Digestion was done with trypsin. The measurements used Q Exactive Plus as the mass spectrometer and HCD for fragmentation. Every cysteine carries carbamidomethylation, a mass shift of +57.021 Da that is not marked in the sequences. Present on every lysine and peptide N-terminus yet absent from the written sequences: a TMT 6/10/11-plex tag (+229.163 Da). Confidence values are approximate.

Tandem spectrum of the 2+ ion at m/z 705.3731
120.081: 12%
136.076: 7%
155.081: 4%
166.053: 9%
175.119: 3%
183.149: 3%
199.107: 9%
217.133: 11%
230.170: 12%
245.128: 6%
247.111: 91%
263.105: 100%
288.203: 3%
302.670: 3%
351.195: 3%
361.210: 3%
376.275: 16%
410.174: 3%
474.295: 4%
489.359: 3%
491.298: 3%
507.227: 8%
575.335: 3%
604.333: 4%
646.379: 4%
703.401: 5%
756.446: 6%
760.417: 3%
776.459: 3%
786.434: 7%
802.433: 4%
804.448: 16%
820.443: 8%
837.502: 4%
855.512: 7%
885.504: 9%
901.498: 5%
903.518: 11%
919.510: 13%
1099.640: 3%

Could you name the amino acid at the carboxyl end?
M, methionine.

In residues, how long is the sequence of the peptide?
It has 11 residues.

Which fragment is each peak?
- y1, 166.053
- y2, 263.105
- y3, 410.174
- y4, 507.227
- b1, 361.210
- b2, 474.295
- b4, 646.379
- b5, 703.401
- b6, 804.448
- b7, 903.518
- y2-CH4SO, 199.107
- b6-H2O, 786.434
- b7-H2O, 885.504
- internal PF-CO, 217.133
- internal PF, 245.128
- imm(F), 120.081
- intact tag, 230.170

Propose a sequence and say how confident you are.
MITAGTVPFPM[Oxidation] - confident, 99%